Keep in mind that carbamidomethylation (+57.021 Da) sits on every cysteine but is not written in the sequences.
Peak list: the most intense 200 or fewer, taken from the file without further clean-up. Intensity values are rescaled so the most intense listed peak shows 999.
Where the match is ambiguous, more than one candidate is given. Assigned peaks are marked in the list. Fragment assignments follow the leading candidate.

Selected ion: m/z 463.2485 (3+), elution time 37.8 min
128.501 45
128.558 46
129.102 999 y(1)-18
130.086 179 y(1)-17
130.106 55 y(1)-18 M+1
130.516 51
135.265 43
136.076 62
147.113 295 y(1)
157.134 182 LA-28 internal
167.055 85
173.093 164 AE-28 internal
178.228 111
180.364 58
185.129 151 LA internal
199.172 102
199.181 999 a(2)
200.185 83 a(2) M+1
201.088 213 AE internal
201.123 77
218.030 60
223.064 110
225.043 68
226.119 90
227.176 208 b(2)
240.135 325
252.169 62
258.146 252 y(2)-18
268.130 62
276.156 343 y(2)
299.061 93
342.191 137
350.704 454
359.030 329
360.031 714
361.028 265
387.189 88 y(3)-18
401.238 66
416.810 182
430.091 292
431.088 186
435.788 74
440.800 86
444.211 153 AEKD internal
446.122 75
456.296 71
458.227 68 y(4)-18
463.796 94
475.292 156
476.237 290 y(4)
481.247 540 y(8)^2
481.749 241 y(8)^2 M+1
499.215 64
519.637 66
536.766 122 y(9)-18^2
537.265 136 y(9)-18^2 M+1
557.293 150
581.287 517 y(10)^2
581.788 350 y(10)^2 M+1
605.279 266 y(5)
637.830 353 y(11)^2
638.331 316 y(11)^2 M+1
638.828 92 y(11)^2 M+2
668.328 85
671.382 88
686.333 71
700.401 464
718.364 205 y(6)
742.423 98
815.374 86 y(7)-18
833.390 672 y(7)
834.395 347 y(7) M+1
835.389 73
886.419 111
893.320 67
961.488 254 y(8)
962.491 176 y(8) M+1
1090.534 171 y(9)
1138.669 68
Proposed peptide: ILAEKDIEAEEK
Posterior probability: 99%
Modifications: none; Elemental formula: C60H102N14O23; Calculated monoisotopic mass: 1386.7242 Da; Error: -0.4 ppm; Protein match: Dynein heavy chain, putative (PBANKA_0214000, A0A509ADV1); Position in protein: 3481-3492; Neutral mass: 1386.724 Da; Order not shown by the fragments: A9-E10

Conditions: Sample source (organism): Plasmodium berghei ANKA. The study examines how the cGMP-dependent protein kinase PKG controls calcium signals in malaria parasites through its partner protein ICM1. Phosphoproteomic analysis in Plasmodium berghei gametocytes maps a densely phosphorylated ICM1 region whose phosphorylation depends on PKG activity. Digestion was done with trypsin. The instrument in this experiment was Orbitrap Fusion Lumos.